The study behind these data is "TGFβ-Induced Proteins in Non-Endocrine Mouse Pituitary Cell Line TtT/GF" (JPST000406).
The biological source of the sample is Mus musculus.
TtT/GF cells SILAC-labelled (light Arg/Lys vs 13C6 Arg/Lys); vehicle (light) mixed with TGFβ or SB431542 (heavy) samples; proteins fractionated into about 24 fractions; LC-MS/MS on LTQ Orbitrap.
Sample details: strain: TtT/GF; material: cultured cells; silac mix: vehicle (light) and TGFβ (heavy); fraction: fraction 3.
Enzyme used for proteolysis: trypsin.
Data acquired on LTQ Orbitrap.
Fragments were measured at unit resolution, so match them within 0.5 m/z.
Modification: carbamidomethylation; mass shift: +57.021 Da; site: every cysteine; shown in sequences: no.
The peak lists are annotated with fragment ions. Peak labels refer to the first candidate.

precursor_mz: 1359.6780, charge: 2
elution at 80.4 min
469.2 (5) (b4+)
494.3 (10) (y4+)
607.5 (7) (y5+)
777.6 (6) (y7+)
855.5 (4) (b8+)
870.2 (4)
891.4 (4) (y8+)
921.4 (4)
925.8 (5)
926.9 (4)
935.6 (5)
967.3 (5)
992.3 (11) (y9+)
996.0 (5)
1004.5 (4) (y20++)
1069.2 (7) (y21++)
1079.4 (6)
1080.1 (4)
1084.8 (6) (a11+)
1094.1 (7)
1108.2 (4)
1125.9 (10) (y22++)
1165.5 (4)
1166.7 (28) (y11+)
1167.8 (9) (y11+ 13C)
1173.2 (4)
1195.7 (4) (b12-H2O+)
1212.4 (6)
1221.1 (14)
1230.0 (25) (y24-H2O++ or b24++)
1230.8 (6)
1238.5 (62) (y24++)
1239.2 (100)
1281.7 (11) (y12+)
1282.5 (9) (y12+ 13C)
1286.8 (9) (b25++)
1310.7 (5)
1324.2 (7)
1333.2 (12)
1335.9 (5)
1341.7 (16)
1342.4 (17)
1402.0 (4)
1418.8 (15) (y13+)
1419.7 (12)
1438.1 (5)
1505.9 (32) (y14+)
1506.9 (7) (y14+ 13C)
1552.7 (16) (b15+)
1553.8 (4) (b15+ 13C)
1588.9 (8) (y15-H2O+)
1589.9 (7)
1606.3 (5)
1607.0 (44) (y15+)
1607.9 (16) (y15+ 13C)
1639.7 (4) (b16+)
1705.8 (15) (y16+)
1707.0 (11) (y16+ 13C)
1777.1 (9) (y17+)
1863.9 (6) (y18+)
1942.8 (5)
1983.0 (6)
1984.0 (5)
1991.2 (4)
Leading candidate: IEPELEGSSAVTSHDSSTNGLISFIK, 99%
Calculated monoisotopic mass: 2717.3396 Da; Mass error: +0.7 ppm; Intensity explained: 58%; Backbone bonds with an ion: 19 of 25; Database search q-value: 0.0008; Source protein: Glucose-6-phosphate isomerase (Gpi, P06745); Protein's organism: Mus musculus